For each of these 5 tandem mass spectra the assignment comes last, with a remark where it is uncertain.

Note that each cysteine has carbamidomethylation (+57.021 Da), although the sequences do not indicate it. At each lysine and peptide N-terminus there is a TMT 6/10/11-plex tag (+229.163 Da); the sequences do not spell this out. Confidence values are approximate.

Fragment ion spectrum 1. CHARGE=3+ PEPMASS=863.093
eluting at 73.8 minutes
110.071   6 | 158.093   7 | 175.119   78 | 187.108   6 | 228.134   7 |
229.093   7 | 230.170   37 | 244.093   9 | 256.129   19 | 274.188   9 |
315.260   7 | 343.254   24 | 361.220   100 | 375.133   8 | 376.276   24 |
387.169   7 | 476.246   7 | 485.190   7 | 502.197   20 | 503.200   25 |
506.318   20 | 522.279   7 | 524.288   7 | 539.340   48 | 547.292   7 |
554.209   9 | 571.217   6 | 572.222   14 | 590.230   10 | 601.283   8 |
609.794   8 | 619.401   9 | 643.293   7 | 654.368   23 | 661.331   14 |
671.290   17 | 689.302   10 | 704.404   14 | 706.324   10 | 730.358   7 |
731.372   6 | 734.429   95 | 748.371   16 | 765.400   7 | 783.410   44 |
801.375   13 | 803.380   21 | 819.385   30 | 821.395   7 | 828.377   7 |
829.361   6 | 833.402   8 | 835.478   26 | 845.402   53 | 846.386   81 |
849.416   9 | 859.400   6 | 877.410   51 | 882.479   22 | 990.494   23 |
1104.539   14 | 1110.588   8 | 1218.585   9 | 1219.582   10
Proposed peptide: TSQ(deam)NSELNNMQDLVEDYK
Confidence: 85%
Competing matches: TSQN(deam)SELNNMQDLVEDYK (10%)
PTMs: deamidation on Q3
Calculated monoisotopic mass: 2586.2525 Da
Peak identities for the first candidate:
y1: 376.28
y2: 539.34
y3: 654.37
y4: 783.41
y5: 882.48
y7: 1110.59
b3: 547.29
b4: 661.33
b5: 748.37
b6: 877.41
b7: 990.49
b8: 1104.54
b9: 1218.59
y4-H2O: 765.40
b5-H2O: 730.36
b6-H2O: 859.40
a6: 849.42
internal MQD: 375.13
tag ion: 230.17
b9 M+1: 1219.58

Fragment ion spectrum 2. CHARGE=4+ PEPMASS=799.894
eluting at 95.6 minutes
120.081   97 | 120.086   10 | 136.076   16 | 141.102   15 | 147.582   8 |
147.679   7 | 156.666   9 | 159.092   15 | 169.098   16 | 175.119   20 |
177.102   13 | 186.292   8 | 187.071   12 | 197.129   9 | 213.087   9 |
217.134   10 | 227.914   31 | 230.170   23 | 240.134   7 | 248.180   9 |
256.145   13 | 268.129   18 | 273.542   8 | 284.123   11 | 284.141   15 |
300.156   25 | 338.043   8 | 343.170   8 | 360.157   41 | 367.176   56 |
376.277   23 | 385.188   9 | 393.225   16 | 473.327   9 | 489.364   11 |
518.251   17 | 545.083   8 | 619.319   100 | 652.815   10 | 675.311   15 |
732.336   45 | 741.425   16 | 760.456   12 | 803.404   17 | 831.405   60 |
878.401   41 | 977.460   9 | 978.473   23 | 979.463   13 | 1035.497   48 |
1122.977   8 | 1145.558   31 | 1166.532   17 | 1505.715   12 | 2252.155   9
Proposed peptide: DQSDGVFGMLGEILPFDPAVGSDPEFAR selected as M+1
Confidence: 90%
PTMs: only the fixed ones
Calculated monoisotopic mass: 3194.5433 Da
Peak identities:
y1: 175.12
y3: 393.23
y5: 619.32
y8: 878.40
y9: 977.46
y11: 1145.56
b4: 675.31
b5: 732.34
b6: 831.41
b7: 978.47
b8: 1035.50
b9: 1166.53
a6: 803.40
internal PA-CO: 141.10
internal PA: 169.10
internal GE: 187.07
internal DP: 213.09
internal DPA: 284.12
internal LGE: 300.16
internal PFD: 360.16
Imm-F: 120.08
tag ion: 230.17

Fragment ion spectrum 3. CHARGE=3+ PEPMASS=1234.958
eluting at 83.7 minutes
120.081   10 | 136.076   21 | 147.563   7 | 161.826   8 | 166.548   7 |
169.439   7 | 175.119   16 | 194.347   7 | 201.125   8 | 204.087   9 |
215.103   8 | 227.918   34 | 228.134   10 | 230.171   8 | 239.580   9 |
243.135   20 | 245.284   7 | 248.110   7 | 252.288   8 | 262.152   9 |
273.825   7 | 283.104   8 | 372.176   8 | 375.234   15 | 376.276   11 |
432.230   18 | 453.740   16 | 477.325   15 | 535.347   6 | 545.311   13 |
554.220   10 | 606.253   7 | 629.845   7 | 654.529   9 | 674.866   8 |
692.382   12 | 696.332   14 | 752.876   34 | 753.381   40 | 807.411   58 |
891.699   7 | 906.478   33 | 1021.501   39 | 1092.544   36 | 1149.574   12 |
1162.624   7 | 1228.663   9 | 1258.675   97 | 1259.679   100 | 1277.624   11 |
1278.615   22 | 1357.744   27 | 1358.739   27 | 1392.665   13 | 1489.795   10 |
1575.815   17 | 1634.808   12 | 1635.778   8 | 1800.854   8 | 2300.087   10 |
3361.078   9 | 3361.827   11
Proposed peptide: SDIFDVDAGQNLELEYASM(ox)VPSSQGNLSILSR selected as M+2
Confidence: 90%
PTMs: oxidation on M19
Calculated monoisotopic mass: 3699.8141 Da
Peak identities:
y1: 175.12
y2: 262.15
y3: 375.23
y12: 1258.68
y12 2+: 629.85
y13: 1357.74
b2: 432.23
b3: 545.31
b4: 692.38
b5: 807.41
b6: 906.48
b7: 1021.50
b8: 1092.54
b9: 1149.57
b10: 1277.62
internal LS: 201.13
internal DV: 215.10
internal NL: 228.13
internal LE: 243.14
internal ELE: 372.18
Imm-F: 120.08
Imm-Y: 136.08
tag ion: 230.17
y12 M+1: 1259.68
y13 M+1: 1358.74

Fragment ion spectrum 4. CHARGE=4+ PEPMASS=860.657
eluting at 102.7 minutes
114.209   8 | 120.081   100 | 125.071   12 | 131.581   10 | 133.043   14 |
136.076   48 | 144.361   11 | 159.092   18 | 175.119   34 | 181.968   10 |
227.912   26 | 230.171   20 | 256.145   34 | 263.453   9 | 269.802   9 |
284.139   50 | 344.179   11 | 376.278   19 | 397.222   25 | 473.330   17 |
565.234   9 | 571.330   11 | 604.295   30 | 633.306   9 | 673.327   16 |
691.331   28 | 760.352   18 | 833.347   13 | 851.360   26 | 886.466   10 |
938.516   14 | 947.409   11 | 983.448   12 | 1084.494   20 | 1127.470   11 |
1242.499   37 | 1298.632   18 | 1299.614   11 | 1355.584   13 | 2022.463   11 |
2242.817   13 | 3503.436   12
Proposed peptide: GMGESCFEDLLPWLM(ox)ETLTYEQSSVDR selected as M+1
Confidence: 75%
Competing matches: GMGESCFEDLLPW(ox)LMETLTYEQSSVDR selected as M+1 (15%)
Peak identities for the first candidate:
y1: 175.12
y8: 983.45
y9: 1084.49
y11: 1298.63
b4: 604.30
b5: 691.33
b6: 851.36
b8: 1127.47
b9: 1242.50
b10: 1355.58
b5-H2O: 673.33
b6-H2O: 833.35
internal PW-CO: 256.15
internal PW: 284.14
internal ETL: 344.18
internal LPW: 397.22
Imm-F: 120.08
Imm-C(cam): 133.04
Imm-Y: 136.08
Imm-W: 159.09
tag ion: 230.17

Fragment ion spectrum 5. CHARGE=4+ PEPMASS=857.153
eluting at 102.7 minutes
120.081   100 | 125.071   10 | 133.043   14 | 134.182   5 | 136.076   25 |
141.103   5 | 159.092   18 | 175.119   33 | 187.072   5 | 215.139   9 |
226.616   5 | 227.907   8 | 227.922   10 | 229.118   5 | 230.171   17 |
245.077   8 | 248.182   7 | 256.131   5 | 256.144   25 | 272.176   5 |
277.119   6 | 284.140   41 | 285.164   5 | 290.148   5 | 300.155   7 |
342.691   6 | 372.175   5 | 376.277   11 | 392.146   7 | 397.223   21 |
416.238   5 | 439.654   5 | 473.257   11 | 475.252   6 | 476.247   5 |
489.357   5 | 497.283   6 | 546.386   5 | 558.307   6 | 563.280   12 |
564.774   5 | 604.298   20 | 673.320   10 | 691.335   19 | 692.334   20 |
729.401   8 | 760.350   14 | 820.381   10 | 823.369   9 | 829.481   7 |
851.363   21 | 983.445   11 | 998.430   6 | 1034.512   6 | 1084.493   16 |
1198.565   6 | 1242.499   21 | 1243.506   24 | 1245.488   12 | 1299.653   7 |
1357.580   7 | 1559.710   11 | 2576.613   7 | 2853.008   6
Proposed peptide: GMGESCFEDLLPWLMETLTYEQSSVDR selected as M+3
Confidence: 98%
PTMs: only the fixed ones
Calculated monoisotopic mass: 3421.5719 Da
Peak identities:
y1: 175.12
y2: 290.15
y4: 476.25
y5: 563.28
y7: 820.38
y8: 983.45
y9: 1084.49
y17 2+: 1034.51
b3: 475.25
b4: 604.30
b5: 691.34
b6: 851.36
b7: 998.43
b9: 1242.50
y26-H2O 2+: 1559.71
b5-H2O: 673.32
a6: 823.37
internal GE: 187.07
internal TL: 215.14
internal DL: 229.12
internal ED: 245.08
internal PW-CO: 256.14
internal FE: 277.12
internal PW: 284.14
internal FED: 392.15
internal LPW: 397.22
Imm-F: 120.08
Imm-C(cam): 133.04
Imm-Y: 136.08
Imm-W: 159.09
tag ion: 230.17
b5 M+1: 692.33
b9 M+1: 1243.51

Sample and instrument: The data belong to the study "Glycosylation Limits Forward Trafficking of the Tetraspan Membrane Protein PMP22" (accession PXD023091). Sample: Homo sapiens. Sample details: strain: HEK293; material: cell lysate; treatment: anti-myc co-immunoprecipitation (PMP22 bait); extract: anti-myc immunoprecipitate; method: TMT 6-plex, MudPIT LC-MS/MS. Protein digestion was performed with trypsin. Fragmentation mode: HCD.